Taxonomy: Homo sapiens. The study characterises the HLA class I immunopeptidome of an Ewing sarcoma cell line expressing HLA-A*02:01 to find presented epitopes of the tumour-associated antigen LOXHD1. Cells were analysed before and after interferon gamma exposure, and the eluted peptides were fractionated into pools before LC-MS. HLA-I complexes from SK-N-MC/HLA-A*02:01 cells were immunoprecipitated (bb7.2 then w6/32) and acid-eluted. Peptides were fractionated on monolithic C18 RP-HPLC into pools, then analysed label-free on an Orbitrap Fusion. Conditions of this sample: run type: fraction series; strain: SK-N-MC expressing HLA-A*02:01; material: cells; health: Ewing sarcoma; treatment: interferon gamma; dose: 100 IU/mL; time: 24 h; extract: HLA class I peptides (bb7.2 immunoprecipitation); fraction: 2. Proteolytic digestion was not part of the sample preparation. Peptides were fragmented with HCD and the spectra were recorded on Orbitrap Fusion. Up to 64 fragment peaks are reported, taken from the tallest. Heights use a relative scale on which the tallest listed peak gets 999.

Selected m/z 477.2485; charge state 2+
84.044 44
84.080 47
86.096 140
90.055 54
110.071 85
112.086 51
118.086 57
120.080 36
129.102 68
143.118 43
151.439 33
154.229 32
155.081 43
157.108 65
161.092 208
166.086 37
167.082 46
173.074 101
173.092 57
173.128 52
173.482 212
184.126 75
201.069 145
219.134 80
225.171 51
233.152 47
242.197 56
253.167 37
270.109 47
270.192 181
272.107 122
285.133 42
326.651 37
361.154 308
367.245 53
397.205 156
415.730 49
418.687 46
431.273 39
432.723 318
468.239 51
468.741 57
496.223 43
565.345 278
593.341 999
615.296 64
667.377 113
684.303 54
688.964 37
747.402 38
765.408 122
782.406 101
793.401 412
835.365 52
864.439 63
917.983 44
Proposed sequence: RLPPEPCAA - firm
Formula: C41H68N12O12S
Precursor error: +2.5 ppm
Share of listed intensity explained: 68%
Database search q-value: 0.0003
Order not fixed by the main ion series: R1-L2, P4-E5, P6-C7
Peak labels: [(84.044, "Imm-E-H2O"), (86.096, "Imm-L/I"), (90.055, "y1"), (112.086, "Imm-R-NH3"), (161.092, "y2"), (173.074, "int PC-CO"), (201.069, "int PC"), (242.197, "a2"), (253.167, "b2-NH3"), (270.192, "b2"), (272.107, "int PCA"), (361.154, "y4"), (367.245, "b3"), (397.205, "b7^2"), (432.723, "b8^2"), (468.239, "p-H2O^2"), (468.741, "p-H2O^2 iso1"), (565.345, "a5"), (593.341, "b5"), (684.303, "y7"), (765.408, "a7"), (793.401, "b7"), (864.439, "b8")]